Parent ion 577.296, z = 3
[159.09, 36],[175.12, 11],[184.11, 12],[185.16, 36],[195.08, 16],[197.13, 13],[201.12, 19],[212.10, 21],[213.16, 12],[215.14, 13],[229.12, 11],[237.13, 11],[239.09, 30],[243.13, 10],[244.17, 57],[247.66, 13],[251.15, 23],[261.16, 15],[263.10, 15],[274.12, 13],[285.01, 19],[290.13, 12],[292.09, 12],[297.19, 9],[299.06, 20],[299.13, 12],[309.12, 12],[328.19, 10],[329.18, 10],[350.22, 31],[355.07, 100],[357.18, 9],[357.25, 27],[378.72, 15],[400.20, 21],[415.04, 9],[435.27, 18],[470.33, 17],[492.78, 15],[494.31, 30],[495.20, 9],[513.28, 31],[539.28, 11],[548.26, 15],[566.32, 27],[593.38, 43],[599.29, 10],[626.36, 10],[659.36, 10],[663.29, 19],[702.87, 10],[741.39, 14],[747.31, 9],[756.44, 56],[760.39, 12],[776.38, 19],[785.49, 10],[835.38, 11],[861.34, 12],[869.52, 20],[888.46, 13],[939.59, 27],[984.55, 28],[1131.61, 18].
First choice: NPNSWFDLYVHLPK, 99%
PTMs: none; Share of listed intensity explained: 54%; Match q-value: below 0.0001; Source protein: Uncharacterized protein aq_1583 (aq_1583, O67523); Residues: 160-173; Measured neutral mass: 1728.866 Da; Order taken from the database: N1-P2, S4-W5, P13-K14
Peak identities: 159.09 -> immonium W, 184.11 -> a2, 195.08 -> b2-NH3, 201.12 -> int(DL-CO), 212.10 -> b2, 229.12 -> int(DL), 237.13 -> int(VH), 244.17 -> y2, 247.66 -> y4++, 251.15 -> int(HL), 263.10 -> int(FD), 274.12 -> int(SW), 297.19 -> y5++, 299.13 -> int(PNS), 309.12 -> b3-NH3, 350.22 -> int(VHL), 357.25 -> y3, 378.72 -> y6++, 400.20 -> int(YVH), 435.27 -> y7++, 492.78 -> y8++, 494.31 -> y4, 513.28 -> int(LYVH), 566.32 -> y9++, 593.38 -> y5, 702.87 -> y11++, 756.44 -> y6, 869.52 -> y7, 984.55 -> y8, 1131.61 -> y9

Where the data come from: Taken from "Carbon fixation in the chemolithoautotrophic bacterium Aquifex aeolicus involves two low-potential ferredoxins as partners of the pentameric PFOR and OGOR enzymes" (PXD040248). Source species: Aquifex aeolicus. Recorded for this sample: strain: VF5; material: cells; medium: SME mineral medium with thiosulfate under H2/CO2; time: late exponential phase; extract: total protein extract (5% SDS), S-Trap digestion. The proteins were cleaved with trypsin. Fragmentation: HCD; instrument: Q Exactive.